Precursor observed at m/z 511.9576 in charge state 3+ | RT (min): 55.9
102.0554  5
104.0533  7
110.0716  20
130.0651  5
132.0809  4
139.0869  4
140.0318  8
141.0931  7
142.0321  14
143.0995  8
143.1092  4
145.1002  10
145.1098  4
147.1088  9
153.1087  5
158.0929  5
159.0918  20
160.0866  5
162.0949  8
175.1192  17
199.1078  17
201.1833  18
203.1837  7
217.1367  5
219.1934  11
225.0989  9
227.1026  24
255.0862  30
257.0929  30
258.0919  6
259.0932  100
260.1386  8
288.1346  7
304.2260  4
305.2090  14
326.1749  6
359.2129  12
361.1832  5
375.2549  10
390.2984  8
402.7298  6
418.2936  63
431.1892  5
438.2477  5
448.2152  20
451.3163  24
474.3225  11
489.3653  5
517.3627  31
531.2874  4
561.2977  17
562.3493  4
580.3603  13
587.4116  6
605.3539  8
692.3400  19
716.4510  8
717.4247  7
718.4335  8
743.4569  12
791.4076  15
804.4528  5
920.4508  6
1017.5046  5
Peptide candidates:
* [iTRAQ8plex]-LVPEVMLSGER [99%]
Molecular formula: C60[13C]7H116N17[15N]O20S
Calculated monoisotopic mass: 1532.8539 Da
Cleavages seen: 9 of 10
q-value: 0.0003
Protein match: Integrin alpha-7 (ITGA7, Q13683)
Observed mass: 1532.851 Da
Residues the ladder does not order: G9-E10
Annotated peaks: {"175.1192": "y1", "361.1832": "y3", "448.2152": "y4", "561.2977": "y5", "692.3400": "y6", "791.4076": "y7", "920.4508": "y8", "1017.5046": "y9", "418.2936": "b1", "517.3627": "b2", "743.4569": "b4", "158.0929": "y1-NH3", "431.1892": "y4-NH3", "390.2984": "a1", "489.3653": "a2", "102.0554": "imm(E)", "104.0533": "imm(M)"}

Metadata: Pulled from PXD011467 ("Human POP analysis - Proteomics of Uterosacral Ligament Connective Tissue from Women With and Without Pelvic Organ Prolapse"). Source species: Homo sapiens. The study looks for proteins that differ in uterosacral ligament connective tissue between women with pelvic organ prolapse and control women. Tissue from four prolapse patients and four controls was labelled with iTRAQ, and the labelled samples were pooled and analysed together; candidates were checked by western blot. Sample details: material: uterosacral ligament connective tissue. Cleaved with trypsin. These spectra were measured on Q Exactive.